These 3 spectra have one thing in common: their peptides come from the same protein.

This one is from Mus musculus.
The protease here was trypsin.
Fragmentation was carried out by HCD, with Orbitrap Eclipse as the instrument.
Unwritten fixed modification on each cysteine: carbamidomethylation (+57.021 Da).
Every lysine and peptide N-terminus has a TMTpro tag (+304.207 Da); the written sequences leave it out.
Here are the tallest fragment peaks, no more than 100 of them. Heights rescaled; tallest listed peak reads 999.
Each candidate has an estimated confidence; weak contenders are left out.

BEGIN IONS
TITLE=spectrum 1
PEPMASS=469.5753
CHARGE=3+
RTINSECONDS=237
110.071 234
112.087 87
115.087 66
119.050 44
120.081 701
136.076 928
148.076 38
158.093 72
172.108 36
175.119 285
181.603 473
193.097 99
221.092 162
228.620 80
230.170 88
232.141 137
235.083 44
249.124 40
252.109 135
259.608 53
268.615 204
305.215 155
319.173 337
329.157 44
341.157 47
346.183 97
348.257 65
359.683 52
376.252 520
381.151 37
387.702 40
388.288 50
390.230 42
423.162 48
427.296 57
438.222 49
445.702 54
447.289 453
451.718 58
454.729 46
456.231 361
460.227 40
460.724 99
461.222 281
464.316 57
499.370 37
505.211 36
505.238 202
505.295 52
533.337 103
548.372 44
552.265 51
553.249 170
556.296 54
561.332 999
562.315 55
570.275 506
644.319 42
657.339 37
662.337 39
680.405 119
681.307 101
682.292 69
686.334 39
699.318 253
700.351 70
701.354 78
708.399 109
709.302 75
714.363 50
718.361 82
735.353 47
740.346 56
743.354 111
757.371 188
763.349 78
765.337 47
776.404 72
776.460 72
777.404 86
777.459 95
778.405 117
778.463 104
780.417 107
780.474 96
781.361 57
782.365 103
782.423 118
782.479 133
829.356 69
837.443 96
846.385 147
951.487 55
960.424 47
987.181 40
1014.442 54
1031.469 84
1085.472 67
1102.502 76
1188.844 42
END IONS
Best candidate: AANFENHSGR - near certain
Marked peaks: 110.071 Imm-H | 112.087 Imm-R-NH3 | 120.081 Imm-F | 158.093 y1-NH3 | 175.119 y1 | 228.620 y4++ | 232.141 y2 | 252.109 internal-NH | 305.215 whole tag | 319.173 y3 | 341.157 y6-H2O++ | 348.257 a1 | 376.252 b1 | 381.151 internal-ENH | 438.222 y4-H2O | 447.289 b2 | 456.231 y4 | 533.337 a3 | 552.265 y5-H2O | 553.249 y5-NH3 | 561.332 b3 | 570.275 y5 | 680.405 a4 | 681.307 y6-H2O | 682.292 y6-NH3 | 699.318 y6 | 708.399 b4 | 829.356 y7-NH3 | 837.443 b5 | 846.385 y7 | 951.487 b6 | 960.424 y8 | 1014.442 y9-NH3 | 1031.469 y9

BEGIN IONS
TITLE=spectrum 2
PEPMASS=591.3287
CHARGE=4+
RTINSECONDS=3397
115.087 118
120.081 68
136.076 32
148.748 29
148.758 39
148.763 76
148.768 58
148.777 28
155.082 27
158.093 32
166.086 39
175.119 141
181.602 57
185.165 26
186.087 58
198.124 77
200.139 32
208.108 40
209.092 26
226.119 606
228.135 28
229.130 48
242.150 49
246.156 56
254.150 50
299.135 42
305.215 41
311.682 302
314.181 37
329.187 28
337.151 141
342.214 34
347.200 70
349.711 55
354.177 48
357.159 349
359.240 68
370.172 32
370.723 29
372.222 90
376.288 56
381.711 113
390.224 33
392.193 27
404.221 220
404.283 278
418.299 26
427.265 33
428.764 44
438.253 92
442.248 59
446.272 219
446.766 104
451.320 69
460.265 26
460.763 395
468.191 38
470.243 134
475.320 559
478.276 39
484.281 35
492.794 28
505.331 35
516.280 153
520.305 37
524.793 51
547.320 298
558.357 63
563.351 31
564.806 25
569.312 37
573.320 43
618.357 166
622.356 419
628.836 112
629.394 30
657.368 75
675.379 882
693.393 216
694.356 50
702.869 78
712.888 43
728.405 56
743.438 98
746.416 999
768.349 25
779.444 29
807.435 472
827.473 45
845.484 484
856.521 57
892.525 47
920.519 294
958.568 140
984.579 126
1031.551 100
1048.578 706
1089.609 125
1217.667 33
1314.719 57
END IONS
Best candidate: VAM(ox)ANIQPQMLVAGATSIAR - near certain
Marked peaks: 158.093 y1-NH3 | 175.119 y1 | 186.087 internal-AN | 198.124 internal-QP-CO | 200.139 internal-NI-CO | 226.119 internal-QP | 228.135 internal-NI | 229.130 y2-NH3 | 242.150 internal-IQ | 246.156 y2 | 305.215 whole tag | 329.187 y7-H2O++ | 342.214 y3-NH3 | 354.177 internal-QPQ | 357.159 internal-PQM | 359.240 y3 | 376.288 a1 | 404.283 b1 | 446.272 y4 | 470.243 internal-PQML | 475.320 b2 | 547.320 y5 | 558.357 b3-CH4SO | 569.312 internal-PQMLV | 618.357 y6 | 622.356 b3 | 629.394 b4-CH4SO | 657.368 y7-H2O | 675.379 y7 | 693.393 b4 | 712.888 y14-H2O++ | 728.405 y8-H2O | 743.438 b5-CH4SO | 746.416 y8 | 779.444 a5 | 807.435 b5 | 827.473 y9-H2O | 845.484 y9 | 856.521 b6-CH4SO | 892.525 a6 | 920.519 b6 | 958.568 y10 | 984.579 b7-CH4SO | 1031.551 b7-NH3 | 1048.578 b7 | 1089.609 y11 | 1217.667 y12 | 1314.719 y13

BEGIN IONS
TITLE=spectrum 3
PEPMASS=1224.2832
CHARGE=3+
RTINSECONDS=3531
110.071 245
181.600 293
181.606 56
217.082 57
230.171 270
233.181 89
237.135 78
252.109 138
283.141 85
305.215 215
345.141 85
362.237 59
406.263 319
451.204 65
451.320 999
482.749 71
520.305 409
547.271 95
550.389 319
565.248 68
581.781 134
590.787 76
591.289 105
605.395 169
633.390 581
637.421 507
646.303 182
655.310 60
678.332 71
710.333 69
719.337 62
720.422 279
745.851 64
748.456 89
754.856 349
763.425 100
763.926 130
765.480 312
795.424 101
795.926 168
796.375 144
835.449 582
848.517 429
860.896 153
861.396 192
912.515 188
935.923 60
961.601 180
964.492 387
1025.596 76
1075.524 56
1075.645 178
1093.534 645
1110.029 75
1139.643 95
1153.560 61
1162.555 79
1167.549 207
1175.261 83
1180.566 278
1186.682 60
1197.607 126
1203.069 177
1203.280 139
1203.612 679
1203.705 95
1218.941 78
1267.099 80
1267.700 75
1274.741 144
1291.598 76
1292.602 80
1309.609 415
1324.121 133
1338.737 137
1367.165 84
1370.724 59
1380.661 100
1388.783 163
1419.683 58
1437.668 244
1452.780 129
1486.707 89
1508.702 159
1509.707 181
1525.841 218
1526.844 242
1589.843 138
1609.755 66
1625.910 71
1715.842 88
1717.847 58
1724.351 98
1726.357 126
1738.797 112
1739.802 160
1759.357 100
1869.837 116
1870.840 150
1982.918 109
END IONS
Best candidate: TNISDEESEQATEMLVHNAQNLM(ox)QSVK - near certain
Marked peaks: 110.071 Imm-H | 217.082 internal-ES | 237.135 internal-VH | 252.109 internal-HN | 305.215 whole tag | 345.141 internal-SEQ | 406.263 b1 | 451.204 internal-HNAQ | 451.320 y1 | 520.305 b2 | 550.389 y2 | 605.395 a3 | 633.390 b3 | 637.421 y3 | 720.422 b4 | 748.456 y4-NH3 | 763.425 y11-CH4SO++ | 763.926 y11-CH4SO++ isotope | 765.480 y4 | 795.424 y11++ | 795.926 y11++ isotope | 835.449 b5 | 848.517 y5-CH4SO | 912.515 y5 | 961.601 y6-CH4SO | 964.492 b6 | 1025.596 y6 | 1075.524 b7-H2O | 1075.645 y7-CH4SO | 1093.534 b7 | 1110.029 b17++ | 1139.643 y7 | 1162.555 b8-H2O | 1180.566 b8 | 1203.705 y8-CH4SO | 1267.700 y8 | 1274.741 y9-CH4SO | 1291.598 b9-H2O | 1292.602 b9-H2O isotope | 1309.609 b9 | 1338.737 y9 | 1388.783 y10-CH4SO | 1437.668 b10 | 1452.780 y10 | 1508.702 b11 | 1509.707 b11 isotope | 1525.841 y11-CH4SO | 1526.844 y11-CH4SO isotope | 1589.843 y11 | 1609.755 b12 | 1738.797 b13 | 1739.802 b13 isotope | 1869.837 b14 | 1870.840 b14 isotope | 1982.918 b15

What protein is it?
Vinculin (Vcl, Q64727).

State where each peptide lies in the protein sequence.
AANFENHSGR (630-639), VAMANIQPQMLVAGATSIAR (739-758), TNISDEESEQATEMLVHNAQNLMQSVK (1009-1035).

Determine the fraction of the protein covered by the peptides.
57 of its 1066 residues (5%).